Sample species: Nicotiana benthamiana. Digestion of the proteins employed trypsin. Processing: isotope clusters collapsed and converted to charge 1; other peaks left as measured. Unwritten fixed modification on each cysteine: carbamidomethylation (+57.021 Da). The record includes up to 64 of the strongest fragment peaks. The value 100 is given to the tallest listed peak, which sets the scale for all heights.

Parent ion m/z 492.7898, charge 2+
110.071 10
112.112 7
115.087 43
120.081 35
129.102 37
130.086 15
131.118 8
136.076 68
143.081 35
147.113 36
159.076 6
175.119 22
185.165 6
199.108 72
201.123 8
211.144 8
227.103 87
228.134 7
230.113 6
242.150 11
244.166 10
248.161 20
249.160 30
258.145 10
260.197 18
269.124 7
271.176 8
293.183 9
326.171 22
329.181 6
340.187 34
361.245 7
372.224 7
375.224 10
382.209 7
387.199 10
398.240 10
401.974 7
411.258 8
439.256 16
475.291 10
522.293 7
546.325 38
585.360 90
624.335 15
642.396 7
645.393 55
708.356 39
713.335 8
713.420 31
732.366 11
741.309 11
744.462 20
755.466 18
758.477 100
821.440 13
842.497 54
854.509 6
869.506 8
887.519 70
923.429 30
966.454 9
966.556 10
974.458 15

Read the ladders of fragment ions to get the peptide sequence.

The precursor sits at m/z 492.7898 with charge 2+, so the neutral mass is 983.565 Da.

y-ion ladder, read starting at the C-terminus, from H2O plus a proton (19.018):
y1 147.113: +128.095 = K
y2 248.161: +101.048 = T
y3 361.245: +113.084 = L/I
y4 475.291: +114.046 = N
y5 546.325: +71.034 = A
y6 645.393: +99.068 = V
y7 758.477: +113.084 = L/I
y8 887.519: +129.042 = E
Going from the last y ion to the whole peptide (MH+): 97.05 = P

b series, N-terminal residue first, counted from a proton (1.007):
b2 227.103: +226.096 = a gap that may be E + P (this step gives no order)
b3 340.187: +113.084 = L/I
b4 439.256: +99.069 = V
b6 624.335: +185.079 = a gap that may be A + N, or G + Q (this step gives no order)
Last b ion to whole peptide (MH+, less water): 342.23 = residues left unassigned

Record: peptide PELVANLTK, matched; mass 983.565 Da, calculated. The ladders do not distinguish L from I.

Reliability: 99%
Interpreted peaks:
129.102  y1-H2O
130.086  y1-NH3
147.113  y1
199.108  a2
227.103  b2
228.134  internal-NL
248.161  y2
329.181  internal-NLT
340.187  b3
361.245  y3
398.240  internal-LVAN
411.258  a4
439.256  b4
475.291  y4
546.325  y5
624.335  b6
645.393  y6
758.477  y7
821.440  b8-NH3
869.506  y8-H2O
887.519  y8